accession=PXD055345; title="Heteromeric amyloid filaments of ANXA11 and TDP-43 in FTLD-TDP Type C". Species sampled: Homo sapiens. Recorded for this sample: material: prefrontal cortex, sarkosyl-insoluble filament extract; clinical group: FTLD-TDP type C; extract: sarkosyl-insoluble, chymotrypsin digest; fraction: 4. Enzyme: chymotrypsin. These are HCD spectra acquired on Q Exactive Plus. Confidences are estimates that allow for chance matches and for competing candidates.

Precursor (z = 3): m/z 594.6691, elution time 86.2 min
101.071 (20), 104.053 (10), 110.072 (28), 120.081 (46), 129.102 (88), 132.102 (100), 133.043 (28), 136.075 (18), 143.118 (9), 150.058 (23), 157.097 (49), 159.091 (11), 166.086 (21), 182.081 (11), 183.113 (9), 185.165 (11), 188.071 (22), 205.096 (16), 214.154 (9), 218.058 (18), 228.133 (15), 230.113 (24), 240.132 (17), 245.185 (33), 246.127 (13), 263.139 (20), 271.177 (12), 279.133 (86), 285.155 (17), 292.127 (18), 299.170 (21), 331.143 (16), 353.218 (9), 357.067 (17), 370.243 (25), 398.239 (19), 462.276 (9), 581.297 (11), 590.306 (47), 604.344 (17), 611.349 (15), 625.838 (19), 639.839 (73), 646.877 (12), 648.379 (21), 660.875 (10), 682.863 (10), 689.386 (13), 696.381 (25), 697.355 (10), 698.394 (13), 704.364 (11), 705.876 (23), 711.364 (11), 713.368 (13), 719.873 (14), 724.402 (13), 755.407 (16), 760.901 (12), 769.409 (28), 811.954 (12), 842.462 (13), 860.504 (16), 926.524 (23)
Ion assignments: immonium Q (101.07); immonium H (110.07); a2 (129.10); y1 (132.10); immonium C(cam) (133.04); b2 (157.10); b3 (228.13); y2 (245.19); b4 (285.16); int QIG (299.17); int IGC[Carbamidomethyl] (331.14); a5 (370.24); b5 (398.24); b12 2+ (604.34); b7 (648.38); b15-NH3 2+ (760.90); b15 2+ (769.41); b9-NH3 (860.50)
Interpretation: VGAGIIHTKTTQIGC[Carbamidomethyl]LL (99%)
Monoisotopic mass: 1780.9869 Da | Bonds covered: 8 of 16 | Source protein: AP-2 complex subunit alpha-2 (AP2A2, O94973) | Measured neutral mass: 1780.985 Da